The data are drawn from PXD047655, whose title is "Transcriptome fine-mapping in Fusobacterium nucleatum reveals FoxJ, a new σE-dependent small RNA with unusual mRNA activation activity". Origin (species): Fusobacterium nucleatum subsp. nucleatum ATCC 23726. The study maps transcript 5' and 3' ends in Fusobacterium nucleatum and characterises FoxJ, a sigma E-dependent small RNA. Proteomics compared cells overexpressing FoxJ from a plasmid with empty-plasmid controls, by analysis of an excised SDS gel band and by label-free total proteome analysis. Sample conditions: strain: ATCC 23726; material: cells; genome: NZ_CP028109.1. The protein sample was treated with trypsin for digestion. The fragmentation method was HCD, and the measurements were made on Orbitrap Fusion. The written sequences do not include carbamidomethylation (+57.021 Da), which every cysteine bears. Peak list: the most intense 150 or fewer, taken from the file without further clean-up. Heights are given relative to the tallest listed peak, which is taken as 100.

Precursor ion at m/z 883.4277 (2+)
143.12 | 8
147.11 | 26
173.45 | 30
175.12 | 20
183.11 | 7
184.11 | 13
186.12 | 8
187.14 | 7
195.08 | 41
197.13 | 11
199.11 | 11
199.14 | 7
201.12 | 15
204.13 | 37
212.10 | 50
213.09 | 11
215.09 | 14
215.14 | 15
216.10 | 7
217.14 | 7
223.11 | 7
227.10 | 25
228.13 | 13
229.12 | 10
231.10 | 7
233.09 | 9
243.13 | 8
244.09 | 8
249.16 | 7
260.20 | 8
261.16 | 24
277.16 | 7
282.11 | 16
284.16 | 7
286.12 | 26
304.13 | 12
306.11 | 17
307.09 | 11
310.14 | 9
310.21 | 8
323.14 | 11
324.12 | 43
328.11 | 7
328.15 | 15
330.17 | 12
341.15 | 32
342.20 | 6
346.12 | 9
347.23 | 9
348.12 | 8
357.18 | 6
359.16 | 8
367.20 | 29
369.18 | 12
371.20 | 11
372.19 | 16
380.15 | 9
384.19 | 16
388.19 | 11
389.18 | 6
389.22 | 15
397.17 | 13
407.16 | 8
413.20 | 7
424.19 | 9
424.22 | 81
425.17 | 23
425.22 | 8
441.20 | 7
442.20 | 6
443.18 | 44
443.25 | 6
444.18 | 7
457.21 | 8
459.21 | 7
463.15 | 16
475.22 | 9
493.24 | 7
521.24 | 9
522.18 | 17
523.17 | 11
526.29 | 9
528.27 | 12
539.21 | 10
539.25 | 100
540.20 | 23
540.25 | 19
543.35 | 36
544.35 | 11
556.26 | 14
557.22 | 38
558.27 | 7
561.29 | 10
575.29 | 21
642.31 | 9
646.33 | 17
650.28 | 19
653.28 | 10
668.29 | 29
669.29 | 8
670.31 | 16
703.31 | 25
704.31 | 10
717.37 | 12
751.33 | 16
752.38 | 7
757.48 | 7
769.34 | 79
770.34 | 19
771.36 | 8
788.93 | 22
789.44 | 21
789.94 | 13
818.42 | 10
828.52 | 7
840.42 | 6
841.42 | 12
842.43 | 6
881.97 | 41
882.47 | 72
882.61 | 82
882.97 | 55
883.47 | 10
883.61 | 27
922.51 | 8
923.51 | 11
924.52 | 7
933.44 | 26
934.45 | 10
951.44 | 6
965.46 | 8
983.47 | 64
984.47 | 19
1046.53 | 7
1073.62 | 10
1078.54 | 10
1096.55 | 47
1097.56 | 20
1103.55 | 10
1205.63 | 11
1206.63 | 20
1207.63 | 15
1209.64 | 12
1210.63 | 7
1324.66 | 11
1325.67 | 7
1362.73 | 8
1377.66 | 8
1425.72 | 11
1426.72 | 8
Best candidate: QLYSGNGIDTAAWQNK
Conf.: probable, 90%
Other contenders: none found
Mods: none
Molecular formula: C77H116N22O26
Explained intensity: 11%
Residues the ladder does not order: Q1-N6
Identified fragments: 147.11 is y1 | 261.16 is y2 | 371.20 is y3-18 | 372.19 is y3-17 | 388.19 is b3-17 | 389.22 is y3 | 475.22 is b4-17 | 558.27 is y4-17 | 575.29 is y4 | 646.33 is y5 | 703.31 is b7-17 | 704.31 is b7-17 iso1 | 717.37 is y6 | 818.42 is y7 | 933.44 is y8 | 934.45 is y8 iso1 | 1046.53 is y9 | 1103.55 is y10